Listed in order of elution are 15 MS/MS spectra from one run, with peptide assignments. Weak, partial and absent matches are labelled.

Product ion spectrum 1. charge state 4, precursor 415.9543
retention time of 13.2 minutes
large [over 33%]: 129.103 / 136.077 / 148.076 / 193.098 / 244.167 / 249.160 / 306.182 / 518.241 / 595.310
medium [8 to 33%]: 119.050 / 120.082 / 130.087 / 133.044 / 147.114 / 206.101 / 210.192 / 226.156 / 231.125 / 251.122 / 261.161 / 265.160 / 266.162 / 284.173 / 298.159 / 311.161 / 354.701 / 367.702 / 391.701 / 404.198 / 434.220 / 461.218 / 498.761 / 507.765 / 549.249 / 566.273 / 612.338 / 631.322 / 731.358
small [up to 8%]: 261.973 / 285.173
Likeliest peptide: [+57.0215]-YIADKHNMLGGC[+57.0215]PK
Confidence: unlikely, 35%
Ions assigned: 129.103 -> y1-H2O; 130.087 -> y1-NH3; 133.044 -> C(cam) immonium; 136.077 -> Y immonium; 147.114 -> y1; 193.098 -> a1; 226.156 -> y2-H2O; 244.167 -> y2; 266.162 -> int(KH); 306.182 -> a2; 404.198 -> y3; 461.218 -> y4; 518.241 -> y5; 631.322 -> y6

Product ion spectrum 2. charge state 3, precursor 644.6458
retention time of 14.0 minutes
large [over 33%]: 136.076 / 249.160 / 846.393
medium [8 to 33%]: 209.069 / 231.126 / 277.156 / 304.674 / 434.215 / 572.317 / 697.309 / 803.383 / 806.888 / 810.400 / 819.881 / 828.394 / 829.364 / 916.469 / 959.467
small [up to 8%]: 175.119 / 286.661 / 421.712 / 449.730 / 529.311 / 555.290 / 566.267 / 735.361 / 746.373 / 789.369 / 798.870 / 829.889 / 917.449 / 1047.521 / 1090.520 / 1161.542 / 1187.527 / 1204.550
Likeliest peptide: YIADKHNMLGGC[+57.0215]PK[+43.0058]ER
Confidence: probable, 85%
Calculated monoisotopic mass: 1930.9142 Da; Matched intensity: 67%; From protein: Glutathione S-transferase class-mu 26 kDa isozyme (P08515); Position in protein: 74-89; Taxon: Schistosoma japonicum
Ions assigned: 136.076 -> Y immonium; 175.119 -> y1; 249.160 -> a2; 277.156 -> b2; 286.661 -> y4++; 421.712 -> b7++; 555.290 -> y4-NH3; 572.317 -> y4; 735.361 -> y12++; 789.369 -> y6; 819.881 -> y14-NH3++; 828.394 -> y14++; 829.364 -> y7-NH3; 846.393 -> y7; 959.467 -> y8; 1090.520 -> y9; 1187.527 -> y10-NH3; 1204.550 -> y10

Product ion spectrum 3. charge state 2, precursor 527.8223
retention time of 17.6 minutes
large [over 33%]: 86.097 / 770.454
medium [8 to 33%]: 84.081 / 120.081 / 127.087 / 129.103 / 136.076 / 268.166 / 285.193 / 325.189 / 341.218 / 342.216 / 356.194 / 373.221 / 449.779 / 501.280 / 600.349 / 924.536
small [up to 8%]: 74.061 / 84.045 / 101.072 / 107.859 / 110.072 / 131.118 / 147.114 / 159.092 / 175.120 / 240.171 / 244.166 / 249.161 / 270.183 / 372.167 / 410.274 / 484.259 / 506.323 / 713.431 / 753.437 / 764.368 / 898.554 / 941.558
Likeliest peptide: [+43.0058]-IKGLVQPTR
Confidence: possible, 50%
Alternatives: IK[+43.0058]GLVQPTR (possible, 40%)
These differ only in where the modification sits.
From protein: Glutathione S-transferase class-mu 26 kDa isozyme (P08515); Position in protein: 10-18; Taxon: Schistosoma japonicum
Ions assigned (first sequence): 74.061 -> T immonium; 84.045 -> Q-NH3 immonium; 84.081 -> K-NH3 immonium; 86.097 -> L/I immonium; 101.072 -> Q immonium; 129.103 -> a1; 175.120 -> y1; 268.166 -> b2-NH3; 270.183 -> int(GLV); 285.193 -> b2; 325.189 -> b3-NH3; 341.218 -> int(LVQ); 342.216 -> b3; 356.194 -> y3-NH3; 373.221 -> y3; 449.779 -> y8++; 501.280 -> y4; 600.349 -> y5; 713.431 -> y6; 770.454 -> y7; 898.554 -> y8

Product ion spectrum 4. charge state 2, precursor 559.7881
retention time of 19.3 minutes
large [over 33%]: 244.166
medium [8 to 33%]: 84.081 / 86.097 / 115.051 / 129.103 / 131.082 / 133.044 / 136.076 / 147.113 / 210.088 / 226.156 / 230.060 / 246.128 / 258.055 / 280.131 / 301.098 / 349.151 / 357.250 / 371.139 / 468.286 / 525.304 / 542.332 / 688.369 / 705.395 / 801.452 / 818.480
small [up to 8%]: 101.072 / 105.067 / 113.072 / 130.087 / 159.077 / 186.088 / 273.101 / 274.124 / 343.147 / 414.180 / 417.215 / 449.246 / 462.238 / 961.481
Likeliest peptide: AS[-18.0106]C[+57.0215]LYGQLPK
Confidence: probable, 85%
Calculated monoisotopic mass: 1117.5590 Da; Matched intensity: 84%; From protein: Glutathione S-transferase P (GSTP1, P09211); Position in protein: 46-55; Taxon: Homo sapiens
Ions assigned: 84.081 -> K-NH3 immonium; 86.097 -> L/I immonium; 101.072 -> Q immonium; 113.072 -> a2; 129.103 -> y1-H2O; 130.087 -> y1-NH3; 133.044 -> C(cam) immonium; 136.076 -> Y immonium; 147.113 -> y1; 186.088 -> int(GQ); 226.156 -> y2-H2O; 230.060 -> int(S[-18.0106]C[+57.0215]); 244.166 -> y2; 246.128 -> int(C[+57.0215]L-CO); 273.101 -> a3; 274.124 -> int(C[+57.0215]L); 301.098 -> b3; 343.147 -> int(S[-18.0106]C[+57.0215]L); 349.151 -> int(YGQ); 357.250 -> y3; 414.180 -> b4; 462.238 -> int(LYGQ); 468.286 -> y4-NH3; 525.304 -> y5-NH3; 542.332 -> y5; 688.369 -> y6-NH3; 705.395 -> y6; 801.452 -> y7-NH3; 818.480 -> y7; 961.481 -> y8-NH3

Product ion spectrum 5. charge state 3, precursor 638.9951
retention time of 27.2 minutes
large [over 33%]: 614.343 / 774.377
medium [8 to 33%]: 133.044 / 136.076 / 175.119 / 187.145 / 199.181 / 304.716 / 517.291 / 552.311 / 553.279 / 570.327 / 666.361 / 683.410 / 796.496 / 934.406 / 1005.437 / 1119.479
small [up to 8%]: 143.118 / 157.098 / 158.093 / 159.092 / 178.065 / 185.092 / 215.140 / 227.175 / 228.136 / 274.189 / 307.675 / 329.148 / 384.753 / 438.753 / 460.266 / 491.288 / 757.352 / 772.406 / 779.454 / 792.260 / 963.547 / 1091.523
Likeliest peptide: [+27.9949]-KGDKILLNAC[+57.0215]C[+57.0215]PGWVR
Confidence: probable, 85%
Calculated monoisotopic mass: 1913.9604 Da; Matched intensity: 74%; From protein: Carbonyl reductase [NADPH] 1 (CBR1, P16152); Position in protein: 217-232; Taxon: Homo sapiens
Ions assigned: 133.044 -> C(cam) immonium; 157.098 -> b1; 158.093 -> y1-NH3; 159.092 -> W immonium; 175.119 -> y1; 199.181 -> int(IL-CO); 227.175 -> int(IL); 228.136 -> int(LN); 274.189 -> y2; 307.675 -> y5++; 329.148 -> b3; 460.266 -> y3; 491.288 -> b9++; 517.291 -> y4; 552.311 -> b5-H2O; 570.327 -> b5; 614.343 -> y5; 683.410 -> b6; 757.352 -> y6-NH3; 774.377 -> y6; 796.496 -> b7; 934.406 -> y7; 1005.437 -> y8; 1119.479 -> y9

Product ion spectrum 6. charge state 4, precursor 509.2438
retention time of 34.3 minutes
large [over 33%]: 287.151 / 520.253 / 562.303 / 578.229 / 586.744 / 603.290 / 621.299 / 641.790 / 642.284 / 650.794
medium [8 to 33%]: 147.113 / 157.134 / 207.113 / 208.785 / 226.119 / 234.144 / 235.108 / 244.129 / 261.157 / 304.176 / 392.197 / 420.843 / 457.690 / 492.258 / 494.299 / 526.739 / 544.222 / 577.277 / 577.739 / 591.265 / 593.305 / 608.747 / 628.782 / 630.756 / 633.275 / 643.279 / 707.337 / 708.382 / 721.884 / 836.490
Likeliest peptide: FRSETITEEELVGLMNK, carrying a calcium ion in place of two protons (+37.947 Da) at an undetermined site
Confidence: probable, 90%
From protein: Carbonyl reductase [NADPH] 1 (CBR1, P16152); Position in protein: 158-174; Taxon: Homo sapiens
Ions assigned: 147.113 -> y1; 244.129 -> y2-NH3; 261.157 -> y2; 287.151 -> b2-NH3; 304.176 -> b2; 392.197 -> y3; 492.258 -> a4; 520.253 -> b4; 526.739 -> y9-H2O++; 562.303 -> y5; 591.265 -> y10-H2O++; 593.305 -> a5; 603.290 -> b5-H2O; 621.299 -> b5; 630.756 -> b10++; 641.790 -> y11-H2O++; 642.284 -> y11-NH3++; 650.794 -> y11++; 707.337 -> y12++

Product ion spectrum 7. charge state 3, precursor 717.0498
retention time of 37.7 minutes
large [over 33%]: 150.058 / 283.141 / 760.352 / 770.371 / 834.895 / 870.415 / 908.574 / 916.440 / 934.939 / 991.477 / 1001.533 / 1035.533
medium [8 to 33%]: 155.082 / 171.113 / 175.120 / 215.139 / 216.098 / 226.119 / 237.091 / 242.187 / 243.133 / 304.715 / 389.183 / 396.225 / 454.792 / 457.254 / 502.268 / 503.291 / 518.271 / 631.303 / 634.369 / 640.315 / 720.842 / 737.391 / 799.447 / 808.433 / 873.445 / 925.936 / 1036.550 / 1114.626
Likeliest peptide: LKPQYLEELPGQLKQFSM
Confidence: probable, 90%
Calculated monoisotopic mass: 2148.1289 Da; Matched intensity: 19%; From protein: Glutathione S-transferase Mu 3 (GSTM3, P21266); Position in protein: 127-144; Taxon: Homo sapiens; Specificity: one end was not made by the enzyme
Ions assigned: 150.058 -> y1; 237.091 -> y2; 242.187 -> b2; 518.271 -> y9++; 640.315 -> y5; 1001.533 -> b8; 1035.533 -> y9; 1114.626 -> b9

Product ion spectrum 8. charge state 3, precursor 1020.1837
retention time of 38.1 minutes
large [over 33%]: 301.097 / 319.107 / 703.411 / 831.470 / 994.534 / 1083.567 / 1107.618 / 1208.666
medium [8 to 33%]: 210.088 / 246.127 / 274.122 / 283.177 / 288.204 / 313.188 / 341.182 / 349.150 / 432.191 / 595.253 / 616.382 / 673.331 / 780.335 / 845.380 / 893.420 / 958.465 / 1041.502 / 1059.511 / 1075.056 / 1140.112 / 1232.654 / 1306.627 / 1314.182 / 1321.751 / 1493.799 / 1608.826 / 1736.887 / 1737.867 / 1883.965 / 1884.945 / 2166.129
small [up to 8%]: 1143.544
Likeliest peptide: ASC[+57.0215]LYGQLPK[+57.0215]FQDGDLTLYQSNTILR
Confidence: likely, 70%
Ions assigned: 246.127 -> int(C[+57.0215]L-CO); 274.122 -> int(C[+57.0215]L); 283.177 -> int(PK[+57.0215]); 288.204 -> y2; 301.097 -> b3-H2O; 319.107 -> b3; 349.150 -> int(YGQ); 432.191 -> b4; 595.253 -> b5; 616.382 -> y5; 673.331 -> int(PK[+57.0215]FQD); 703.411 -> y6; 780.335 -> b7; 831.470 -> y7; 893.420 -> b8; 994.534 -> y8; 1075.056 -> y18-NH3++; 1083.567 -> y18++; 1107.618 -> y9; 1140.112 -> y19++; 1208.666 -> y10; 1232.654 -> y21++; 1314.182 -> y22++; 1321.751 -> y11; 1493.799 -> y13; 1608.826 -> y14; 1736.887 -> y15; 1883.965 -> y16; 2166.129 -> y18

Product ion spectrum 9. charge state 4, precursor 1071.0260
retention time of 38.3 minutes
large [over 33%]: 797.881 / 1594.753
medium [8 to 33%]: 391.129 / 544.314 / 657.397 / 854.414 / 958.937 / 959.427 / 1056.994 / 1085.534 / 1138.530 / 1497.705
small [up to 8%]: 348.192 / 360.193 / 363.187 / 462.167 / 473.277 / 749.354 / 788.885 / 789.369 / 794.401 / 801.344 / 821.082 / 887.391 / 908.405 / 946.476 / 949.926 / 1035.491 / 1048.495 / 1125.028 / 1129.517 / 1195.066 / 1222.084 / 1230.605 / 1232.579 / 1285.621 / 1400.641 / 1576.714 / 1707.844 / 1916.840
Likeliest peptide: TDM[+15.9949]AGPK[+100.0160]ATKSPEEGAETPVYLALLPPDAEGPHGQFVSEK
Confidence: unlikely, 20%
Alternatives: TDM[+15.9949]AGPKATK[+100.0160]SPEEGAETPVYLALLPPDAEGPHGQFVSEK (unlikely, 10%)
These differ only in where the modification sits.
Ions assigned (first sequence): 348.192 -> int(YLA); 360.193 -> y6-H2O++; 363.187 -> y3; 391.129 -> int(DM[+15.9949]AG); 473.277 -> int(PVYL); 544.314 -> int(PVYLA); 657.397 -> int(PVYLAL); 749.354 -> y14++; 788.885 -> y15-H2O++; 789.369 -> y15-NH3++; 794.401 -> y7; 797.881 -> y15++; 854.414 -> y16++; 946.476 -> y18++; 959.427 -> b18++; 1048.495 -> b20-H2O++; 1085.534 -> y10; 1222.084 -> b23-H2O++; 1285.621 -> y12; 1400.641 -> y13; 1497.705 -> y14; 1576.714 -> y15-H2O; 1594.753 -> y15; 1707.844 -> y16

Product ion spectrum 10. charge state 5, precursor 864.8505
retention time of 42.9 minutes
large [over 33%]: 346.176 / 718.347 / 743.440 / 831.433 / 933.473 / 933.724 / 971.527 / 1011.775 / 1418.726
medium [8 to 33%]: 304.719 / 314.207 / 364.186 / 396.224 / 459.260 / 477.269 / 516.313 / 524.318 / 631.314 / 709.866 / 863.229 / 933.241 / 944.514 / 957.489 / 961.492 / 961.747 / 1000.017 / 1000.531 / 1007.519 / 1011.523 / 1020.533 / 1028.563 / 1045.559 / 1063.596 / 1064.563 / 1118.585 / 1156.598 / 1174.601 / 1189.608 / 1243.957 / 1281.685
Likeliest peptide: YISLIYTNYEAGK[+58.0055]DDYVKALPGQLKPFETLLSQNQGGK
Confidence: unlikely, 15%
Alternatives: YISLIYTNYEAGKDDYVK[+58.0055]ALPGQLKPFETLLSQNQGGK (unlikely, 15%)
These differ only in where the modification sits.
Ions assigned (first sequence): 314.207 -> int(ISL); 346.176 -> b3-H2O; 364.186 -> b3; 396.224 -> int(LPGQ); 459.260 -> b4-H2O; 477.269 -> b4; 524.318 -> int(PGQLK); 631.314 -> y6; 709.866 -> y13++; 718.347 -> y7; 831.433 -> y8; 944.514 -> y9; 971.527 -> y18++; 1045.559 -> y10; 1063.596 -> y20++; 1156.598 -> y11-H2O; 1174.601 -> y11; 1418.726 -> y13

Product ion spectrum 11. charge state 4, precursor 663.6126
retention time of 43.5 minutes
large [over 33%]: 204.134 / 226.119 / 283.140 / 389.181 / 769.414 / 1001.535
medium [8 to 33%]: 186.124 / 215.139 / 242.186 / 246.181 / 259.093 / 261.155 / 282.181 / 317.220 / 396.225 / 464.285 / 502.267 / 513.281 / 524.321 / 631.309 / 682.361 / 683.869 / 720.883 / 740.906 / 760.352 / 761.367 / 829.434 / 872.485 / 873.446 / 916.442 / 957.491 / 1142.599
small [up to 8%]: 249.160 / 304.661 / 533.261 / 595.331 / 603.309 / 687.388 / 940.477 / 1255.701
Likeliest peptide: LKPQYLEELPGQLK[+57.0215]QFSMFLGK
Confidence: probable, 90%
Calculated monoisotopic mass: 2650.4193 Da; Matched intensity: 78%; From protein: Glutathione S-transferase Mu 3 (GSTM3, P21266); Position in protein: 127-148; Taxon: Homo sapiens
Ions assigned: 186.124 -> y2-H2O; 204.134 -> y2; 226.119 -> int(PQ); 242.186 -> b2; 259.093 -> int(EE); 283.140 -> int(PGQ); 317.220 -> y3; 389.181 -> int(PQY); 396.225 -> int(LPGQ); 464.285 -> y4; 502.267 -> int(PQYL); 513.281 -> y13+++; 595.331 -> y5; 631.309 -> int(PQYLE); 682.361 -> y6; 683.869 -> y11-NH3++; 720.883 -> y12++; 760.352 -> int(PQYLEE); 769.414 -> y13++; 829.434 -> y7; 872.485 -> b7; 940.477 -> y8-NH3; 957.491 -> y8; 1001.535 -> b8; 1142.599 -> y9; 1255.701 -> y10

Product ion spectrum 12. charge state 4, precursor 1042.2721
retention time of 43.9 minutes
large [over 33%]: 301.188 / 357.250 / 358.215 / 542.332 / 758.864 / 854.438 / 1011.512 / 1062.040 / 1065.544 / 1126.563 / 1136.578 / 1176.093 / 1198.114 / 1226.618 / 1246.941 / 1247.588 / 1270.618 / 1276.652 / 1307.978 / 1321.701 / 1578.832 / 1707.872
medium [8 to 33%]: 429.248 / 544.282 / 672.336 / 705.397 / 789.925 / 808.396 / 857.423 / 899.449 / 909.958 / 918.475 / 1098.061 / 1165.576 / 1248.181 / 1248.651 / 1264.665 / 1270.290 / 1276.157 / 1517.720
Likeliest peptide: MLLADQGQSWKEEVVTVETWQEGSLK[+57.0215]ASC[+57.0215]LYGQLPK
Confidence: likely, 70%
Ions assigned: 357.250 -> y3; 358.215 -> b3; 429.248 -> b4; 542.332 -> y5; 544.282 -> b5; 672.336 -> b6; 705.397 -> y6; 758.864 -> b13++; 789.925 -> y14++; 808.396 -> b14++; 854.438 -> y15++; 857.423 -> b8; 899.449 -> b16-H2O++; 909.958 -> y16-NH3++; 918.475 -> y16++; 1011.512 -> y17++; 1062.040 -> y18++; 1065.544 -> y9; 1126.563 -> y19++; 1136.578 -> y10; 1165.576 -> y30+++; 1176.093 -> y20++; 1226.618 -> y21++; 1270.290 -> y33+++; 1270.618 -> b33+++; 1276.157 -> y22++; 1276.652 -> y22++ M+1; 1307.978 -> y34+++; 1321.701 -> y11; 1578.832 -> y14; 1707.872 -> y15

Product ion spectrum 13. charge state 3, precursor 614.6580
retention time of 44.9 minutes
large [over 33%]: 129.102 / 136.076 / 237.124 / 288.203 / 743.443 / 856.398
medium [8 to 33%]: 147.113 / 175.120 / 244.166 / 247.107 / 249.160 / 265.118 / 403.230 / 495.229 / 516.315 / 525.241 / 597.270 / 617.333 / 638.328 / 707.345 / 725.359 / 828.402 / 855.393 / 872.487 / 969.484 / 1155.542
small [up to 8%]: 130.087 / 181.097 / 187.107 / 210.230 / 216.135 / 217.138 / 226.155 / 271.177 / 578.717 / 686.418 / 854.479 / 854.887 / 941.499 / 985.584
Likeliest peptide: AFLVVRGMGHPC[+57.0215]LDLR via the M+1 peak
Confidence: likely, 70%
Ions assigned: 175.120 -> y1; 271.177 -> y2-NH3; 288.203 -> y2; 403.230 -> y3; 516.315 -> y4; 1155.542 -> y10

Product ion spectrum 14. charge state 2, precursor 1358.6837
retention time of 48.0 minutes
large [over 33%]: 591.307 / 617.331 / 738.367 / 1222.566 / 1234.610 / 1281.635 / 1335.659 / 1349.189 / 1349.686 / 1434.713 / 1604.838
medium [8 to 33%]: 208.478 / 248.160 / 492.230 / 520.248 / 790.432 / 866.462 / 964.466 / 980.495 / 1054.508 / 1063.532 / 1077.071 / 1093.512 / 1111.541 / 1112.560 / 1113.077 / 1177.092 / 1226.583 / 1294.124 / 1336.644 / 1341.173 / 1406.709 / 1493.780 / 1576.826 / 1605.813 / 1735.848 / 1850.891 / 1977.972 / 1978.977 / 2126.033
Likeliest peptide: FRSETITEEELVGLMNKFVEDTK via the M+1 peak
Confidence: confident, 99%
Calculated monoisotopic mass: 2714.3473 Da; Matched intensity: 81%; From protein: Carbonyl reductase [NADPH] 1 (CBR1, P16152); Position in protein: 158-180; Taxon: Homo sapiens
Ions assigned: 248.160 -> y2; 492.230 -> y4; 520.248 -> b4; 591.307 -> y5; 738.367 -> y6; 866.462 -> y7; 964.466 -> b8; 980.495 -> y8; 1054.508 -> b18-NH3++; 1093.512 -> b9; 1111.541 -> y9; 1112.560 -> b19++; 1177.092 -> b20++; 1222.566 -> b10; 1234.610 -> b21++; 1281.635 -> y11; 1335.659 -> b11; 1349.189 -> parent-H2O++; 1349.686 -> parent-NH3++; 1406.709 -> a12; 1434.713 -> b12; 1493.780 -> y13; 1576.826 -> a14; 1604.838 -> b14; 1605.813 -> y14-NH3; 1735.848 -> b15; 1977.972 -> b17; 1978.977 -> b17 M+1

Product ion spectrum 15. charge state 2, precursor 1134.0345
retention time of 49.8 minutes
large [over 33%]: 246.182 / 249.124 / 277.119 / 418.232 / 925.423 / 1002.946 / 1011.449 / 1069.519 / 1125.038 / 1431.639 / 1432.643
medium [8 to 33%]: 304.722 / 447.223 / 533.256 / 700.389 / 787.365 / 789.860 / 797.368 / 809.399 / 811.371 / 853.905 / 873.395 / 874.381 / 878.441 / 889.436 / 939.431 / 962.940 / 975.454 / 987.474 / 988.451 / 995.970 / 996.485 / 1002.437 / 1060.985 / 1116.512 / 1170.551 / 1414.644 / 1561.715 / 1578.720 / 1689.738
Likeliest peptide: no confident match

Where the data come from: Source species: Homo sapiens. Recorded for this sample: material: cell lysate GST pull-down; extract: GST affinity purification, tryptic peptides. Digestion: trypsin. MS instrument: Q Exactive | fragmentation: HCD.